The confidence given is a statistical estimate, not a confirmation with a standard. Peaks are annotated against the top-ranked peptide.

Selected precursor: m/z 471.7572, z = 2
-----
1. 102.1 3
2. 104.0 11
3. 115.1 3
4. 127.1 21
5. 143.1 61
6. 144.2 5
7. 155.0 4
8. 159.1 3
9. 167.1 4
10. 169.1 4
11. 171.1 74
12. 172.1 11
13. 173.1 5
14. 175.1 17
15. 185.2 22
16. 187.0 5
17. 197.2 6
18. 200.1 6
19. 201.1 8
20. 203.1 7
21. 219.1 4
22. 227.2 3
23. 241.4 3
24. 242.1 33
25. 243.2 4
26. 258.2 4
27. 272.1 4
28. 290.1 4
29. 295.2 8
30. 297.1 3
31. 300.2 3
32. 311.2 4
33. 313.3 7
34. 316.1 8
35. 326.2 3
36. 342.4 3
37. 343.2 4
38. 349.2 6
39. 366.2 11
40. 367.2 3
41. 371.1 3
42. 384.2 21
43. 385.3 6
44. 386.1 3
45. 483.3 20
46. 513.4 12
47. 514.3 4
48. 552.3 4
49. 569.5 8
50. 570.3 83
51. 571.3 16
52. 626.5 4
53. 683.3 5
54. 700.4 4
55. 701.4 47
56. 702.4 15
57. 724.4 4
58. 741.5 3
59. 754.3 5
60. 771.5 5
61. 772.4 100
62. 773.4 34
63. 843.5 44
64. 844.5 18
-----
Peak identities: 185.2 is y1, 313.3 is y2, 384.2 is y3, 483.3 is y4, 570.3 is y5, 701.4 is y6, 772.4 is y7, 843.5 is y8, 171.1 is b2, 242.1 is b3, 167.1 is y1-H2O, 295.2 is y2-H2O, 366.2 is y3-H2O, 552.3 is y5-H2O, 683.3 is y6-H2O, 754.3 is y7-H2O, 143.1 is a2, 104.0 is Imm-M, 385.3 is y3 iso1, 571.3 is y5 iso1, 702.4 is y6 iso1, 773.4 is y7 iso1, 844.5 is y8 iso1
Assignment: VAAMSVAQR(+10) [high]
Modifications: a heavy SILAC label on R9
Monoisotopic mass: 941.4992 Da
Precursor mass error: +0.7 ppm
Matched intensity: 75%
Protein's organism: Homo sapiens
Measured neutral mass: 941.500 Da
Order not shown by the fragments: none

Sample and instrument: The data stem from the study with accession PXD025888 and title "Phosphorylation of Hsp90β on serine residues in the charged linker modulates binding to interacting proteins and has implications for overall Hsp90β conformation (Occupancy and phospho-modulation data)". Sample origin: Homo sapiens. For these measurements the instrument was Orbitrap Fusion. Fragments were measured at unit resolution, so match them within 0.5 m/z.